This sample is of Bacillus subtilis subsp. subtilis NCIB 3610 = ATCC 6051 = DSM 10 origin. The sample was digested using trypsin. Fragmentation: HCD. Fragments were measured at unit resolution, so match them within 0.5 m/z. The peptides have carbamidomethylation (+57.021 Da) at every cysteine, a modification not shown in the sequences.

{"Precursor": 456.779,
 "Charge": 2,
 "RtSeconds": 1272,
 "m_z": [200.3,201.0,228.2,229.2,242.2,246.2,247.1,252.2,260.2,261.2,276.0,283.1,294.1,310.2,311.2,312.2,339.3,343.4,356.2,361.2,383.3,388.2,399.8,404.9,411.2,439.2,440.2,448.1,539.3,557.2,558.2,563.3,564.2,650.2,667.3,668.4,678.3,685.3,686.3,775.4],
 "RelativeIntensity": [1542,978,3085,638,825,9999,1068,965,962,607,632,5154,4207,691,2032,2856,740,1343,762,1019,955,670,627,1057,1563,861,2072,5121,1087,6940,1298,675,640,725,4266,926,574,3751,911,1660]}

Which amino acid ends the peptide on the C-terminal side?
Lysine, symbol K.

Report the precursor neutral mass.
M = (m/z − 1.00728) × 2 = 911.543 Da.

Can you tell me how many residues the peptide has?
8 residues in total.

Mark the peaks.
- y2 +VK, 246.2
- y3 +D, 361.2
- y5 +PV, 557.2
- y6 +K, 685.3
- y6++, 343.4
- y7++ +L, 399.8
- b2 +NL, 228.2
- b3 +K, 356.2
- b6 +PVD, 667.3
- y5-H2O, 539.3
- b3-NH3, 339.3
- b6-NH3, 650.2
- prec-H2O++, 448.1
- y5 M+1, 558.2
- b6 M+1, 668.4
- y6 M+1, 686.3

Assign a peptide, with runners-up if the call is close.
NLKPVDVK, very high

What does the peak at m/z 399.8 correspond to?
The annotation at m/z 399.8 is y7++, which stands for the last 7 residues (LKPVDVK), charge 2+.

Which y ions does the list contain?
y2, y3, y5, y6 and y7.

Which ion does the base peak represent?
For m/z 246.2, the assignment is y2: the last 2 residues (VK), charge 1+.

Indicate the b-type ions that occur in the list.
b2, b3 and b6.